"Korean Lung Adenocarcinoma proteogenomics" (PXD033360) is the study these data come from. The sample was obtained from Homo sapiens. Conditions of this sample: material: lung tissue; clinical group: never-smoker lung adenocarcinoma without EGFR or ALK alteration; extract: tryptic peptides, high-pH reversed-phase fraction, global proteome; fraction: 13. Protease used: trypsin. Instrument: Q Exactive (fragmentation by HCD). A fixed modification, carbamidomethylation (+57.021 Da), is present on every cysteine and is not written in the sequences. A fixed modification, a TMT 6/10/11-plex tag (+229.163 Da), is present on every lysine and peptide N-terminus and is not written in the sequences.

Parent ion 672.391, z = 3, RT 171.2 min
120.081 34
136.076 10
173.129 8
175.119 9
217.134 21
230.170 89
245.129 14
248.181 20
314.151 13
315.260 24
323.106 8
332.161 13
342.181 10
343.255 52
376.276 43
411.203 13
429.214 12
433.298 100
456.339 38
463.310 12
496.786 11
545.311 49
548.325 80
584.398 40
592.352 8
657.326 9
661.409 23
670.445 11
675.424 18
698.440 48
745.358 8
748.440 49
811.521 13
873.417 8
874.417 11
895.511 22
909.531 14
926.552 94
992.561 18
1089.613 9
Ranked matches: {"ILQNLDPPFSIDGK": "almost certain, 99%"}
Elemental formula: C87[13C]8H153N19[15N]2O26 | Calculated mass: 2014.1505 Da | Bonds covered: 13 of 13 | Protein match: RNA-binding protein 6 (RBM6, P78332) | Neutral mass: 2014.151 Da | Residues whose order the peaks leave open: none
Identified fragments: imm. F (120.081), int. PF-28 (217.134), intact tag (230.170), int. PF (245.129), int. PFS-18 (314.151), a1 (315.260), int. PFS (332.161), int. PPF (342.181), b1 (343.255), y1 (376.276), int. PPFS (429.214), y2 (433.298), b2 (456.339), y7^2 (496.786), y8^2 (545.311), y3 (548.325), b3 (584.398), int. PPFSID (657.326), y4 (661.409), a4 (670.445), b4 (698.440), y5 (748.440), b5 (811.521), y6 (895.511), b6-17 (909.531), b6 (926.552), y7 (992.561), y8 (1089.613)